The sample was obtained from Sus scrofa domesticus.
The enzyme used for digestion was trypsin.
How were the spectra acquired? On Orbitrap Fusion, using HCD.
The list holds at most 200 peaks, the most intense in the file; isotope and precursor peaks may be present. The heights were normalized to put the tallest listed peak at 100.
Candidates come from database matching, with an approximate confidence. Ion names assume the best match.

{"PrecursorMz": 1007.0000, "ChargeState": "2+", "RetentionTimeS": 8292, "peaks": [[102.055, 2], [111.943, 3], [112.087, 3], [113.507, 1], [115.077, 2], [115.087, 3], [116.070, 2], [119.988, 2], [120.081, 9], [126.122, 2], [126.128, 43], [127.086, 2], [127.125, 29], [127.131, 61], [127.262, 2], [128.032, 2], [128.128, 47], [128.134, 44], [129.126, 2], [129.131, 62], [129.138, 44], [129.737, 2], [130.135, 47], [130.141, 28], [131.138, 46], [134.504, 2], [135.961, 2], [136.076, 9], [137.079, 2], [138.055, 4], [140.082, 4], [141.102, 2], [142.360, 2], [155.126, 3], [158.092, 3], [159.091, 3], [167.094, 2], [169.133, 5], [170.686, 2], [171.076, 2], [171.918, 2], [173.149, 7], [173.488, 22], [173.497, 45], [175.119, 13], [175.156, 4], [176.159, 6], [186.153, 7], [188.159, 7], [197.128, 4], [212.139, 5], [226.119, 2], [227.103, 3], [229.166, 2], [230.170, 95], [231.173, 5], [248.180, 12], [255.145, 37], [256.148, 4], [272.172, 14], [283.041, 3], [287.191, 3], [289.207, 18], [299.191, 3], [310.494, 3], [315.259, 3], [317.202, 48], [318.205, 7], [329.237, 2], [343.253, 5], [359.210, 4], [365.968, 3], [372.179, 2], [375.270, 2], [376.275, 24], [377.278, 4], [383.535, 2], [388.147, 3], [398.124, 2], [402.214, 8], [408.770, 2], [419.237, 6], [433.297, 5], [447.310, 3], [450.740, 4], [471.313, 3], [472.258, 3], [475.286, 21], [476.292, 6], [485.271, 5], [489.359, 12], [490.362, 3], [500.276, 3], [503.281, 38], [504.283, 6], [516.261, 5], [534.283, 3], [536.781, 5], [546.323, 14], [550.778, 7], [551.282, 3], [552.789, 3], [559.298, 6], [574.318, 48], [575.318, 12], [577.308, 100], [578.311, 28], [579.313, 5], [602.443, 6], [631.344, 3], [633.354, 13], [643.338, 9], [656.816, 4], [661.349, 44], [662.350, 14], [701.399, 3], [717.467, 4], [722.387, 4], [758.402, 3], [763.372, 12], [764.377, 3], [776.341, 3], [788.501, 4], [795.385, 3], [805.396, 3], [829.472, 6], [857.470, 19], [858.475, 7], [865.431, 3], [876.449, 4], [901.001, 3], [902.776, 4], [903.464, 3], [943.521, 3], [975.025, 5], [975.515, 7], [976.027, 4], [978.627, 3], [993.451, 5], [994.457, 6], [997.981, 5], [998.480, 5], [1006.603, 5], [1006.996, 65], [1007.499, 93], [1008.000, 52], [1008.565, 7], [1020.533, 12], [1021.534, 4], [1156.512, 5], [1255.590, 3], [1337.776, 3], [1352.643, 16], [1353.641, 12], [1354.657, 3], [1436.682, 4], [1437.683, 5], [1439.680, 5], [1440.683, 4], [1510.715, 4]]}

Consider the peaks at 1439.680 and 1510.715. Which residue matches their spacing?
It works out to 71.035, which fits alanine (A) (residue mass 71.037).

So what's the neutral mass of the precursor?
From (m/z − 1.00728) × 2 we get 2011.985 Da.

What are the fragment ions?
102.055 -> imm E, 112.087 -> imm R-NH3, 120.081 -> imm F, 126.122 -> reporter, 126.128 -> reporter, 127.125 -> reporter, 127.131 -> reporter, 128.128 -> reporter, 128.134 -> reporter, 129.126 -> reporter, 129.131 -> reporter, 129.138 -> reporter, 130.135 -> reporter, 130.141 -> reporter, 131.138 -> reporter, 136.076 -> imm Y, 137.079 -> imm Y 13C, 158.092 -> y1-NH3, 159.091 -> imm W, 169.133 -> int(PV-CO), 175.119 -> y1, 197.128 -> int(PV), 230.170 -> whole tag, 231.173 -> whole tag 13C, 255.145 -> y2-NH3, 256.148 -> y2-NH3 13C, 272.172 -> y2, 289.207 -> a1, 317.202 -> b1, 318.205 -> b1 13C, 402.214 -> y3-NH3, 419.237 -> y3, 475.286 -> a2, 476.292 -> a2 13C, 485.271 -> b2-H2O, 503.281 -> b2, 504.283 -> b2 13C, 546.323 -> a3, 559.298 -> y5-H2O, 574.318 -> b3, 575.318 -> b3 13C, 577.308 -> y5, 578.311 -> y5 13C, 579.313 -> y5 13C2, 633.354 -> a4, 643.338 -> b4-H2O, 661.349 -> b4, 662.350 -> b4 13C, 758.402 -> b5, 763.372 -> y7, 764.377 -> y7 13C, 829.472 -> a6, 857.470 -> b6, 858.475 -> b6 13C, 1006.996 -> prec 2+, 1007.499 -> prec 2+ 13C, 1008.000 -> prec 2+ 13C2, 1020.533 -> b7, 1021.534 -> b7 13C, 1255.590 -> y11, 1352.643 -> y12, 1353.641 -> y12 13C, 1436.682 -> b11, 1437.683 -> b11 13C, 1439.680 -> y13, 1440.683 -> y13 13C, 1510.715 -> y14

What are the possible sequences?
(+229.16)-SWASPVYTEADGTFPR, confident

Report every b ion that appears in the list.
b1, b2, b3, b4, b5, b6, b7 and b11.